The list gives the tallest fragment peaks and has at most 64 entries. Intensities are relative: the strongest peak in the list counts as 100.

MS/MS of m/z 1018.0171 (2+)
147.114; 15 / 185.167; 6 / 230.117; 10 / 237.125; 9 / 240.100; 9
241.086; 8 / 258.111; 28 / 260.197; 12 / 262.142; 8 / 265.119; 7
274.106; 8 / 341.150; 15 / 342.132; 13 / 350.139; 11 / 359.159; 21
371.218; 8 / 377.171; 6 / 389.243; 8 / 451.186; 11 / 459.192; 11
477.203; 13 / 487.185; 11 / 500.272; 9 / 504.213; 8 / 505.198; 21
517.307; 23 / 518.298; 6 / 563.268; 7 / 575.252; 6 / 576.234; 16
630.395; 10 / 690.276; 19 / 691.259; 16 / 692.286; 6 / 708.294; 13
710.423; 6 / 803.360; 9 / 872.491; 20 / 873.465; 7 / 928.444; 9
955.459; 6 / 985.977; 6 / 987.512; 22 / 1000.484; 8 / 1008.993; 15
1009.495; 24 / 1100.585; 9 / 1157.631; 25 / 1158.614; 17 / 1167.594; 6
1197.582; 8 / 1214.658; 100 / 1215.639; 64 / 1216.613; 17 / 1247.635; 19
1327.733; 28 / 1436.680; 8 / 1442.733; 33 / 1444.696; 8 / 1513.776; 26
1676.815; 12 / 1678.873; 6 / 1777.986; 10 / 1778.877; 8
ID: QETYADIGGLDNQIQEIK
How sure: very high, 99%
Other contenders: none in contention
PTMs: none; Molecular formula: C87H139N23O33; Monoisotopic mass: 2033.9906 Da; Precursor error: +14.3 ppm; Bond coverage: 15 of 17; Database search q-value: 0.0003; Protein's organism: Homo sapiens
Fragment matches:
- y1, 147.11
- y2, 260.20
- y3, 389.24
- y4, 517.31
- y5, 630.40
- y7, 872.49
- y8, 987.51
- y9, 1100.59
- y10, 1157.63
- y11, 1214.66
- y12, 1327.73
- y13, 1442.73
- y14, 1513.78
- b2, 258.11
- b3, 359.16
- b6, 708.29
- y4-NH3, 500.27
- b2-H2O, 240.10
- b2-NH3, 241.09
- b3-H2O, 341.15
- b3-NH3, 342.13
- b4-H2O, 504.21
- b4-NH3, 505.20
- b5-H2O, 575.25
- b5-NH3, 576.23
- b6-H2O, 690.28
- b6-NH3, 691.26
- b7-H2O, 803.36
- a2, 230.12
- p-H2O++, 1008.99
- p-NH3++, 1009.50
- int(TY-CO), 237.13
- int(TY), 265.12
- int(YAD), 350.14
- int(TYAD), 451.19

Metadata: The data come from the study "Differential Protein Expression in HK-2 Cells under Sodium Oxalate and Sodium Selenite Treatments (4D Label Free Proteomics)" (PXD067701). Origin (species): Homo sapiens. The sample: strain: HK-2; material: cells; treatment: sodium oxalate. Proteins were digested with trypsin. MS instrument: Q Exactive | fragmentation: HCD.